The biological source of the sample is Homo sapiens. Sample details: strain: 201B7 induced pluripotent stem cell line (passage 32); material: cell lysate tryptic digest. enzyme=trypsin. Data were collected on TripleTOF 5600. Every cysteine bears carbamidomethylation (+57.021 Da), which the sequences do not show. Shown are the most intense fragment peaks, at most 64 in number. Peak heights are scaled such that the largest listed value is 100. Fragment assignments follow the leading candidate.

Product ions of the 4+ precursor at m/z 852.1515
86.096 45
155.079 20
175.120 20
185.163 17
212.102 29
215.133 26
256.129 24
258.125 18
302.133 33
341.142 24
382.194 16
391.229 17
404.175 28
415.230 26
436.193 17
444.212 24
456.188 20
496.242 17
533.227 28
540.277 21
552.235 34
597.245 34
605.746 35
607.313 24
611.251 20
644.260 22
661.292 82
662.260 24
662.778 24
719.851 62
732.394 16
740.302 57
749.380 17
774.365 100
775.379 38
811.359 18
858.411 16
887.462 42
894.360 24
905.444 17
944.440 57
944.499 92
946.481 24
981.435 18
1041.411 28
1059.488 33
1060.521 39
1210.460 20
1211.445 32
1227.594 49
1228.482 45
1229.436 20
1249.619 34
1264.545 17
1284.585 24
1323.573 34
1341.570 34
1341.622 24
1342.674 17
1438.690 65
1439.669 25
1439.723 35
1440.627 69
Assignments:
ion	m/z
immonium L/I	86.096
y1	175.120
int. NP	212.102
int. SDV	302.133
int. GPAD	341.142
b8 2+	456.188
y4	533.227
b11-H2O 2+	605.746
b5	611.251
y5-NH3	644.260
y5	661.292
b12-NH3 2+	662.778
y14 2+	719.851
b6	740.302
y6	774.365
y7	887.462
y9	1059.488
b11-H2O	1210.460
b11-NH3	1211.445
y11	1227.594
b11	1228.482
b12-H2O	1323.573
b12	1341.570
y13	1341.622
y14	1438.690
b13	1440.627
Peptide candidates:
1. DNPHFENGETSIVISDVLPGGPADGLLQENDR - 0.90
Modifications: none; Precursor error: -10.3 ppm; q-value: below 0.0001; Protein match: Tight junction protein 2 (TJP2, Q9UDY2); Residues: 53-84; Organism: Homo sapiens; Observed mass: 3404.577 Da; Stretches of unproven order: D1-F5, N7-G8, E9-S11, I14-L18, P22-A23, D24-G25, E29-D31